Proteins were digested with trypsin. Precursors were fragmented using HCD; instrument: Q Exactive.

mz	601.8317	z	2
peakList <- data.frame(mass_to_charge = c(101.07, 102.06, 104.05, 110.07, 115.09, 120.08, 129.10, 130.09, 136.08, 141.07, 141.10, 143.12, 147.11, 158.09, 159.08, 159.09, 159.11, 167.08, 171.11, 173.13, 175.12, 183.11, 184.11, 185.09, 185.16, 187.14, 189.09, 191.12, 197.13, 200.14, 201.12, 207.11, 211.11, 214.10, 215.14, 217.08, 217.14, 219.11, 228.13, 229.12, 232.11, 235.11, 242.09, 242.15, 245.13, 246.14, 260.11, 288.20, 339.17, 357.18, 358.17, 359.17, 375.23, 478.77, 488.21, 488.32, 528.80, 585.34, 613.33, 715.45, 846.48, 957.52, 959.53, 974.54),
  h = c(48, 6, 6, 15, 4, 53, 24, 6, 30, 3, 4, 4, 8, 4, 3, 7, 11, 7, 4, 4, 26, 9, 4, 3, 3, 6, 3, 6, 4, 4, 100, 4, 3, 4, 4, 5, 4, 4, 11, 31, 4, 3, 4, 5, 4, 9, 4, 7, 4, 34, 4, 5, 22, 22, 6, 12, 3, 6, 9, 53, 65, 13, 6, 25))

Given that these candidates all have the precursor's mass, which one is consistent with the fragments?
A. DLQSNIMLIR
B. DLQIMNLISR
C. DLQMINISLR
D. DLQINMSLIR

C, which is DLQMINISLR.

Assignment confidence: secure
Ion assignments:
ion	m/z
y1	175.12
y2	288.20
y3	375.23
y4	488.32
y6	715.45
y7	846.48
y8	974.54
b2	229.12
b3	357.18
b4	488.21
y1-NH3	158.09
y5-NH3	585.34
y8-NH3	957.52
y8-H2O^2+	478.77
b2-H2O	211.11
b3-H2O	339.17
a2	201.12
IN-CO internal	200.14
MI-CO internal	217.14
IN internal	228.13
QM-CO internal	232.11
LQ internal	242.15
MI internal	245.13
QM internal	260.11
MIN internal	359.17
Q immonium	101.07
M immonium	104.05